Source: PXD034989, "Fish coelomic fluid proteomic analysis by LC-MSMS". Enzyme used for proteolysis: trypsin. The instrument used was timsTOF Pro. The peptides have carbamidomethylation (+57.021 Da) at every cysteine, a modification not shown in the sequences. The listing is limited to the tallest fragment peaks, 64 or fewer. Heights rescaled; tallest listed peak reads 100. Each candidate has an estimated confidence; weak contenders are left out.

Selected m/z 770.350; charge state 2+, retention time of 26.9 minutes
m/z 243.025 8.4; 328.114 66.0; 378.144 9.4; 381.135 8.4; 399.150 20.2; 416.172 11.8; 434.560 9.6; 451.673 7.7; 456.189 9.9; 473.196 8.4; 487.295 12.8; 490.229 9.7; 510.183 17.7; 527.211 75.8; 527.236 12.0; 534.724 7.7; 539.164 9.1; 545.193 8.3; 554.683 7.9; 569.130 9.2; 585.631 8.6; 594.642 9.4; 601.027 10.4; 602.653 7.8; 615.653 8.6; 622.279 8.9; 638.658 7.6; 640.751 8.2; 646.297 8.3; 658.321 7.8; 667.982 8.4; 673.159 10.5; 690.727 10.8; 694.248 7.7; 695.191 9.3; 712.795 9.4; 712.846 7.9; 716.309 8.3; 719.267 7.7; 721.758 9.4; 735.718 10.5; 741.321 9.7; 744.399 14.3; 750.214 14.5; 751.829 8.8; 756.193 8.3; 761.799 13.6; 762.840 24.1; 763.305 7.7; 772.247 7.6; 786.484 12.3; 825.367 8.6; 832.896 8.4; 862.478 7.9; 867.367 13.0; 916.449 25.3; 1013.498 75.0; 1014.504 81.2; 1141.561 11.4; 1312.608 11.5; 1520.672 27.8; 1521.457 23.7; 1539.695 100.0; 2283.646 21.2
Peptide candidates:
1) DPDAQPGDAGEQAIR (prob. 99%)
PTMs: none
Monoisotopic mass: 1538.6961 Da
Bonds covered: 7 of 14
Neutral mass: 1538.685 Da
Stretches of unproven order: P2-D3, G7-D8, A9-E11, Q12-R15
Peak annotations: b3 (328.114) | b4-H2O (381.135) | b4 (399.150) | y4 (487.295) | b5-NH3 (510.183) | b5 (527.211) | y14²⁺ (712.846) | y7 (744.399) | y9 (916.449) | y10 (1013.498) | y10 isotope (1014.504) | y11 (1141.561) | p (1539.695)